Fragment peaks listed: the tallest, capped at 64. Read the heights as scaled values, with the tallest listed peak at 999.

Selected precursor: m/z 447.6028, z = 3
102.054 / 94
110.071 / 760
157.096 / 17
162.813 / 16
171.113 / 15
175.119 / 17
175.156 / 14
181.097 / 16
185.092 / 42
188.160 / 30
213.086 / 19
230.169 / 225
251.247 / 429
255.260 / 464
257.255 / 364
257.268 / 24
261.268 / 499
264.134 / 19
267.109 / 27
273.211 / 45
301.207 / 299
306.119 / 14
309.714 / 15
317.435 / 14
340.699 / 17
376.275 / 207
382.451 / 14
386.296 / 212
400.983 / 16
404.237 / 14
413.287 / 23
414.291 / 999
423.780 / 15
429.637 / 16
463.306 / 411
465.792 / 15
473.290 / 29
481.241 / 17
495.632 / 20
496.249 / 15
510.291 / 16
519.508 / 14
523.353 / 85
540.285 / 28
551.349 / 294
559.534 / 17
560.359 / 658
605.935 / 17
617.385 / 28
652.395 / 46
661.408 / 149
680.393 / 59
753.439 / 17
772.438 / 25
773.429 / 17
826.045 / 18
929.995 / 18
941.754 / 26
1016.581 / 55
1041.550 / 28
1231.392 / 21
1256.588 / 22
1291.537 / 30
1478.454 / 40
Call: [+229.1629]-AIHETPSK[+229.1629]
Confidence: very strong
Elemental formula: C54[13C]8H103N13[15N]2O17
Precursor error: +0.0 ppm
Matched intensity: 65%
Backbone bonds with an ion: 7 of 7
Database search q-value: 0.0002
Taxon: Mytilus galloprovincialis
Ion assignments: [(376.275, "y1"), (463.306, "y2"), (560.359, "y3"), (661.408, "y4"), (301.207, "b1"), (414.291, "b2"), (551.349, "b3"), (680.393, "b4"), (340.699, "b4(2+)"), (772.438, "y5-18"), (773.429, "y5-17"), (273.211, "a1"), (386.296, "a2"), (523.353, "a3"), (652.395, "a4"), (157.096, "int. PS-28"), (185.092, "int. PS"), (267.109, "int. HE"), (481.241, "int. IHET"), (102.054, "imm E"), (110.071, "imm H"), (230.169, "tag ion")]

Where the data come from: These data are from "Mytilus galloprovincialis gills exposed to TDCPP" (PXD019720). Sample origin: Mytilus galloprovincialis. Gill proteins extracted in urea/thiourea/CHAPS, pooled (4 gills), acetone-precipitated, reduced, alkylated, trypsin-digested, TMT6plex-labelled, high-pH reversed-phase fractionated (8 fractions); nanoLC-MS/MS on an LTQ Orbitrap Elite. The sample: run type: fraction series; material: gills; mixed conditions: control, solvent control (acetone) and TDCPP 10 µg/L at 7 and 28 days; extract: high pH reversed-phase peptide fraction; fraction: fraction 7. Enzyme: trypsin. Note that the instrument was LTQ Orbitrap Elite.